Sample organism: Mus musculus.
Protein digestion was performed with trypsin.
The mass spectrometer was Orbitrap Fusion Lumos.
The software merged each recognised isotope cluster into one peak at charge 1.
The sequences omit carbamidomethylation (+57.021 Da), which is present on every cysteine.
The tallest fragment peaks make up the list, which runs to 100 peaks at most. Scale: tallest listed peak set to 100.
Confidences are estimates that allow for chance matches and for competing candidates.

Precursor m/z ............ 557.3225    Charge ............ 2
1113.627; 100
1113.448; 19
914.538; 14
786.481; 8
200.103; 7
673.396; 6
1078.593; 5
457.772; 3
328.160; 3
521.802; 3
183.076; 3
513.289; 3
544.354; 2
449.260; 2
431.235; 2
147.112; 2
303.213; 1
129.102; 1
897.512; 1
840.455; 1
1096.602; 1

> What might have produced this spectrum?
AQQLEQIRK
Match confidence: confident

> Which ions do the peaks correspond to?
y1+ (147.112); y2+ (303.213); y4+ (544.354); y5+ (673.396); y6+ (786.481); y7+ (914.538); y7++ (457.772); y8++ (521.802); b2+ (200.103); b3+ (328.160); y1-H2O+ (129.102); y7-NH3+ (897.512); y7-NH3++ (449.260); y8-NH3++ (513.289); b2-NH3+ (183.076); precursor+ (1113.627)

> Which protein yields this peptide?
Inositol-3-phosphate synthase 1 (Isyna1, Q9JHU9), residues 201 to 209.

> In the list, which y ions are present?
y1, y2, y4, y5, y6, y7 and y8.

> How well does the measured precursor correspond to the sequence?
Calc. m/z 557.3224, error +0.2 ppm.

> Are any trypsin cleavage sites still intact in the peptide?
Yes; the enzyme missed 1, after R8.